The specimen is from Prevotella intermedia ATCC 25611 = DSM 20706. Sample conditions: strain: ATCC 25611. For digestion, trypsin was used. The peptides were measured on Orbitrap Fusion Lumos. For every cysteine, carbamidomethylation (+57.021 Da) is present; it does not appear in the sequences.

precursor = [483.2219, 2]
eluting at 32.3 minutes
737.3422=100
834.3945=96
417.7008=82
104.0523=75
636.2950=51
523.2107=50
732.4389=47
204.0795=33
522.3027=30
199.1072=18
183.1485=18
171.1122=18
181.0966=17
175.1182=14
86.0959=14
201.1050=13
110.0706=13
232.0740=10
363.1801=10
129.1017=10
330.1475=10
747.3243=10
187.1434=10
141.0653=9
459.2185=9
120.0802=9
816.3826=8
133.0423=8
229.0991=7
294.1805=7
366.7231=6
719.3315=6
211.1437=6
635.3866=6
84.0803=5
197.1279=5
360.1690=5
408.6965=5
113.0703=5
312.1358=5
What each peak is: 175.1182: y1 +R; 363.1801: y3 +GM; 523.2107: y4 +C; 636.2950: y5 +L; 737.3422: y6 +T; 834.3945: y7 +P; 417.7008: y7++; 229.0991: b2 +MP; 330.1475: b3 +T; 719.3315: y6-H2O; 360.1690: y6-H2O++; 816.3826: y7-H2O; 408.6965: y7-H2O++; 312.1358: b3-H2O; 201.1050: a2; 171.1122: internal-PT-CO; 181.0966: internal-PT-H2O; 199.1072: internal-PT; 86.0959: immonium L/I; 104.0523: immonium M; 133.0423: immonium C(cam)
Hits:
  MPTLCGMR (0.99)
Molecular formula: C38H68N12O11S3
Mass error: -0.0 ppm
Matched intensity: 71%
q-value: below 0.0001